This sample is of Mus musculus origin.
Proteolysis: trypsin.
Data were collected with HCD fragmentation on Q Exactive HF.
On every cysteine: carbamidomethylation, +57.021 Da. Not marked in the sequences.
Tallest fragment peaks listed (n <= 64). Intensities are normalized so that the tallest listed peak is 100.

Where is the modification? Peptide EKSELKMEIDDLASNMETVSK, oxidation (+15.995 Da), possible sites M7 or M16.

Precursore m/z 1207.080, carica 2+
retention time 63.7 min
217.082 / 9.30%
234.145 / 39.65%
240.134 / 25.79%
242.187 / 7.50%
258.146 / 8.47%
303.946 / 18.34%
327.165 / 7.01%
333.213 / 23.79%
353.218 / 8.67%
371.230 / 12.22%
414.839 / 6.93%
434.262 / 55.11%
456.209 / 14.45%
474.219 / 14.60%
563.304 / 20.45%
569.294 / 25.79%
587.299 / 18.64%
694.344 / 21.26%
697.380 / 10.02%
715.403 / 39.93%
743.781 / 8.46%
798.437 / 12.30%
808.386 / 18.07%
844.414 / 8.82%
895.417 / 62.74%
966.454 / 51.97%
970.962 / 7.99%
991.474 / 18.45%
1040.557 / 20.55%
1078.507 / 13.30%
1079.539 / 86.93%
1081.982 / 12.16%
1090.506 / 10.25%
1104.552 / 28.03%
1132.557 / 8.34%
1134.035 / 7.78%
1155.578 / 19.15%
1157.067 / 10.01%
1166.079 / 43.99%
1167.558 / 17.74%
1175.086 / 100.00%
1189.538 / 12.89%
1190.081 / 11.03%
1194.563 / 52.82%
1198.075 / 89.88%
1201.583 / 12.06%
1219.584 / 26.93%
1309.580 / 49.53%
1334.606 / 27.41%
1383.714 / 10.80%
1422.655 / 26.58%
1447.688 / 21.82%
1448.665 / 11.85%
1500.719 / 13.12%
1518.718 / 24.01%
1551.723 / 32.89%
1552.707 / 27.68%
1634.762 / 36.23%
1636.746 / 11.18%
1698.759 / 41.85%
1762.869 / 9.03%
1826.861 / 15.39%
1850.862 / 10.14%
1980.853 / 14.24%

M7 fits y8 at 895.417, y10 at 1079.539 and y11 at 1194.563; the alternative, M16, fails to. So it is M7: EKSELKM[+15.9949]EIDDLASNMETVSK.

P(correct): 99%
Annotated peaks: precursor-H2O++ 1198.075, y10 1079.539, y8 895.417, y4 434.262, y11 1194.563, y9 966.454, y12 1309.580, y15 1698.759, b6 715.403, y2 234.145, y15-CH4SO 1634.762, y14 1551.723, b9 1104.552, b11 1334.606, b10 1219.584, y13 1422.655, b2-H2O 240.134, b5-H2O 569.294, b13 1518.718, y3 333.213, b12 1447.688, y6 694.344, b9-CH4SO 1040.557, y5 563.304, b5 587.299, b8 991.474, y7 808.386, y16 1826.861, b4 474.219, b4-H2O 456.209, y19++ 1078.507, b13-H2O 1500.719, b7-CH4SO 798.437, internal-ELK 371.230, b19-NH3++ 1081.982, b10-H2O 1201.583, b19++ 1090.506, b16 1850.862, b6-H2O 697.380, internal-SE 217.082, b7-H2O 844.414, internal-ELK-H2O 353.218, b2 258.146, b20++ 1134.035, internal-LK 242.187, b3-H2O 327.165